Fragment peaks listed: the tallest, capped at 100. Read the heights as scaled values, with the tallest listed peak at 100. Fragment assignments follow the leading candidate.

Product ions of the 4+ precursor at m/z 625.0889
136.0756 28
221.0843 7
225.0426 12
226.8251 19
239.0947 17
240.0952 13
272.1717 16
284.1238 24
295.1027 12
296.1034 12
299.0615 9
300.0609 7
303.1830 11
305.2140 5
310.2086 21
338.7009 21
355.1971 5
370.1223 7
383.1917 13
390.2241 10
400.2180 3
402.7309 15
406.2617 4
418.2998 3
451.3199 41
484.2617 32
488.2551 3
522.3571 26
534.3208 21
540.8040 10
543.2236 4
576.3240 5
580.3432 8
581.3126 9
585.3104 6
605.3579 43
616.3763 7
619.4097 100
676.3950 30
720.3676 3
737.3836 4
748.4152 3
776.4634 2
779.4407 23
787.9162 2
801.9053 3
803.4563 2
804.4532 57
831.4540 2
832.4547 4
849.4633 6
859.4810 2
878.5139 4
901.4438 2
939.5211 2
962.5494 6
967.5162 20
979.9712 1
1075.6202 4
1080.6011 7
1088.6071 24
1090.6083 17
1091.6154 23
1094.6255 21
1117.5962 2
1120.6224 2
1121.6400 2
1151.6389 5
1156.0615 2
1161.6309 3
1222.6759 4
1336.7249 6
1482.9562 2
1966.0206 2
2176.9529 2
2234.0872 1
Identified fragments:
136.0756 → Y immonium
284.1238 → int(PGE)
305.2140 → cleaved tag
310.2086 → y3(2+)
383.1917 → int(PGEV)
390.2241 → y4(2+)
406.2617 → b1
451.3199 → y1
522.3571 → y2
534.3208 → b2
543.2236 → int(PGEVC(+57.02))
581.3126 → y8(2+)
605.3579 → b3
619.4097 → y3
676.3950 → b4
776.4634 → a5
779.4407 → y4
804.4532 → b5
878.5139 → y5
939.5211 → a6
967.5162 → b6
1080.6011 → b7
1151.6389 → b8
1161.6309 → y8
1222.6759 → b9
1336.7249 → b10
What it could be:
  (+304.21)-TQAAQYIAANPGEVC(+57.02)PAK(+304.21) - almost certain, 99%
Mods: a TMTpro tag on the N-terminus, carbamidomethylation on C15 and a TMTpro tag on K18
Elemental formula: C97[13C]14H179N25[15N]4O33S
Error: -1.1 ppm
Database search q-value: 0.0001
Protein match: Alkyl hydroperoxide reductase C (ahpC, Q6MK92)
Organism: Bdellovibrio bacteriovorus
Order not fixed by the main ion series: P11-E13
Probably co-isolated: (+304.21)-LSENTLLR/2 at m/z 625.38, with y5 616.3763, b4 748.4152, y7 832.4547, b5 849.4633, b6 962.5494

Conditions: Biological source: Bdellovibrio bacteriovorus HD100. The sample: strain: HD100 and K-12 MG1655; material: cell pellet; genotype: wild type; medium: Ca/HEPES buffer. Enzymatic digestion was performed using trypsin. Mass spectrometer used: Orbitrap Fusion Lumos.